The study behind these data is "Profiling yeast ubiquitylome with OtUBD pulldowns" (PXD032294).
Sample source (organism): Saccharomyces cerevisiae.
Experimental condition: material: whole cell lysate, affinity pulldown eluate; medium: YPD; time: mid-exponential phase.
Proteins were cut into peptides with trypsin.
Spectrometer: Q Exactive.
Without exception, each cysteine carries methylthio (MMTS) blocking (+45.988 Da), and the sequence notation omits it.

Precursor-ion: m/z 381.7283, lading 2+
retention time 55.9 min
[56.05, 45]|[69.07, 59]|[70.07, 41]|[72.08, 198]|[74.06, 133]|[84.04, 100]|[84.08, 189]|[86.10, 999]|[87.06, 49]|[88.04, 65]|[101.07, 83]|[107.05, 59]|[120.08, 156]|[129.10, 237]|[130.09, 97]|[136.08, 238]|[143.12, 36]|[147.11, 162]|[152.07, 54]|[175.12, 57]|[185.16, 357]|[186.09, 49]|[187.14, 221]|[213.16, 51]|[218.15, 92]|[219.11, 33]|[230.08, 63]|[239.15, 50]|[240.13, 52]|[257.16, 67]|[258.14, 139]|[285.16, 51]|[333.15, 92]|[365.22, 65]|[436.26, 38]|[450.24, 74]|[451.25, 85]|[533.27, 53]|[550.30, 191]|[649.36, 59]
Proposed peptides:
* LVNAFAK 99%
Molecular formula: C36H59N9O9
Precursor mass error: -2.0 ppm
Share of listed intensity explained: 65%
Cleavages seen: 6 of 6
Protein: E3 ubiquitin-protein ligase TOM1 (TOM1, Q03280)
Order taken from the database: none
Assignments:
imm(V): 72.08
imm(K-NH3): 84.08
imm(L/I): 86.10
imm(N): 87.06
imm(F): 120.08
y1-H2O+: 129.10
y1-NH3+: 130.09
y1+: 147.11
a2+: 185.16
internal-NA: 186.09
b2+: 213.16
y2+: 218.15
internal-AF: 219.11
internal-VNA: 285.16
internal-NAF: 333.15
y3+: 365.22
y4+: 436.26
y5-NH3+: 533.27
y5+: 550.30
y6+: 649.36